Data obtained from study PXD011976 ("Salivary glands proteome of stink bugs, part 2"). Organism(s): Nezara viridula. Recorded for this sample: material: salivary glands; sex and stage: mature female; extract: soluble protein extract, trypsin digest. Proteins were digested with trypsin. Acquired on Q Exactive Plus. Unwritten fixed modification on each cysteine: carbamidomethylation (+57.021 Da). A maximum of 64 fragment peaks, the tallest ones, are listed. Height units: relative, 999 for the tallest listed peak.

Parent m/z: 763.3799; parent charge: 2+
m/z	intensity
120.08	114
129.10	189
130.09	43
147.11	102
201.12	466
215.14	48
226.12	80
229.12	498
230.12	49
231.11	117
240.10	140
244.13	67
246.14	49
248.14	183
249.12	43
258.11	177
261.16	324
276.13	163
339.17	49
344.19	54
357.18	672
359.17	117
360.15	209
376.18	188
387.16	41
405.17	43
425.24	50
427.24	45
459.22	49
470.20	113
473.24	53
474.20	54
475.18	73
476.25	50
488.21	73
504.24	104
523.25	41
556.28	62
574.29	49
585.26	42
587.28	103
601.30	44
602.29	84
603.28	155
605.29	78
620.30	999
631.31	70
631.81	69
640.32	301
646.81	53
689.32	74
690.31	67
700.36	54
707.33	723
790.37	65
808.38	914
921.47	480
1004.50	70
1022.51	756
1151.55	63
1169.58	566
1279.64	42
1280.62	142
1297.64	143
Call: VEQFTLTSPFDNK [99%]
Modifications: none
Molecular formula: C69H104N16O23
Share of listed intensity explained: 89%
Cleavages seen: 11 of 12
Organism: Nezara viridula
Measured neutral mass: 1524.745 Da
Residues whose order the peaks leave open: V1-E2
Matched peaks:
120.08	imm. F
129.10	y1-H2O
130.09	y1-NH3
147.11	y1
201.12	a2
215.14	int TL
229.12	b2
231.11	int FT-H2O
240.10	int EQ-H2O
244.13	y2-NH3
248.14	int QF-CO
249.12	int FT
258.11	int EQ
261.16	y2
276.13	int QF
339.17	b3-H2O
357.18	b3
360.15	int PFD
376.18	y3
387.16	int EQF-H2O
405.17	int EQF
474.20	int PFDN
476.25	a4
504.24	b4
523.25	y4
587.28	b5-H2O
602.29	y5-H2O
603.28	y5-NH3
605.29	b5
620.30	y5
640.32	y11-H2O++
689.32	y6-H2O
690.31	y6-NH3
700.36	b6-H2O
707.33	y6
790.37	y7-H2O
808.38	y7
921.47	y8
1004.50	y9-H2O
1022.51	y9
1169.58	y10
1279.64	y11-H2O
1280.62	y11-NH3
1297.64	y11